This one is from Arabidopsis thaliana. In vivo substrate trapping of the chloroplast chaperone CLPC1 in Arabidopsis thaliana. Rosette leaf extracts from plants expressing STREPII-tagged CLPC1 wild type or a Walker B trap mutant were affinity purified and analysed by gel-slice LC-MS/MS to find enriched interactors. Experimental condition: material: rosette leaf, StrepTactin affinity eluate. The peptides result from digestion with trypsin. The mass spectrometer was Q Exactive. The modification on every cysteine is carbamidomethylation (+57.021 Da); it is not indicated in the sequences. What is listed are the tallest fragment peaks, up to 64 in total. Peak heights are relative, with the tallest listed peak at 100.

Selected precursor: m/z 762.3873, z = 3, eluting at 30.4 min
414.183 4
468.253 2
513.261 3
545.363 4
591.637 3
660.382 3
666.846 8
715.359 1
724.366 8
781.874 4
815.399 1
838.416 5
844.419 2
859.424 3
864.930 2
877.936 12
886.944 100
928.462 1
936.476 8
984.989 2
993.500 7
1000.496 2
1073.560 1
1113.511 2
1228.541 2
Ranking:
1. ADLNVPLDDNQTITDDTRIR	highly likely, 90%
Mods: none; Bonds covered: 7 of 19; Protein match: Phosphoglycerate kinase 1, chloroplastic (PGK1, Q9LD57); Position in protein: 99-118; Organism: Arabidopsis thaliana; Order not shown by the fragments: A1-L3, P6-L7, N10-D15, D16-R20
What each peak is:
b5	513.261
y5	660.382
y11^2	666.846
y12-H2O^2	715.359
y12^2	724.366
y13^2	781.874
y7-NH3	859.424
y15-H2O^2	877.936
y15^2	886.944
y16^2	936.476
y17-NH3^2	984.989
y17^2	993.500
y9-NH3	1073.560